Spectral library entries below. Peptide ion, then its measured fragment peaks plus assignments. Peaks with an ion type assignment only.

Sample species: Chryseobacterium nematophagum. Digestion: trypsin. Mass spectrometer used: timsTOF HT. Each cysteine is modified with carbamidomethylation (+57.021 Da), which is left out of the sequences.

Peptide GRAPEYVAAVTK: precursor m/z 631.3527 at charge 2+
1261.695 → 100 [p]
915.470 → 16 [b9]
844.426 → 14 [b8]
1014.539 → 6 [b10]
773.397 → 6 [b7]
511.265 → 5 [b5]
674.327 → 4 [b6]
387.203 → 3 [b7 2+]
558.300 → 3 [b11 2+]
887.471 → 2 [a9]
Confidence: confident

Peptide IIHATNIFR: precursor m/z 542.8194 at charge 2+
858.461 → 100 [y7]
721.401 → 89 [y6]
650.363 → 39 [b6]
971.542 → 15 [y8]
1084.630 → 13 [p]
364.235 → 10 [b3]
549.315 → 6 [y4]
840.452 → 5 [y7-H2O]
486.274 → 5 [y8 2+]
632.352 → 3 [b6-H2O]
703.386 → 3 [y6-H2O]
532.285 → 2 [y4-NH3]
704.368 → 2 [y6-NH3]
841.437 → 2 [y7-NH3]
Confidence: confident

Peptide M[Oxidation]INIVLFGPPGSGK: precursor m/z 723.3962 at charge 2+
599.315 → 100 [y7]
746.380 → 62 [y8]
859.466 → 61 [y9]
542.295 → 56 [y6]
958.532 → 50 [y10]
488.253 → 38 [b4]
1185.667 → 37 [y12]
375.172 → 31 [b3]
1071.624 → 22 [y11]
460.263 → 21 [a4]
587.331 → 20 [b5]
700.412 → 19 [b6]
445.242 → 16 [y5]
Confidence: confident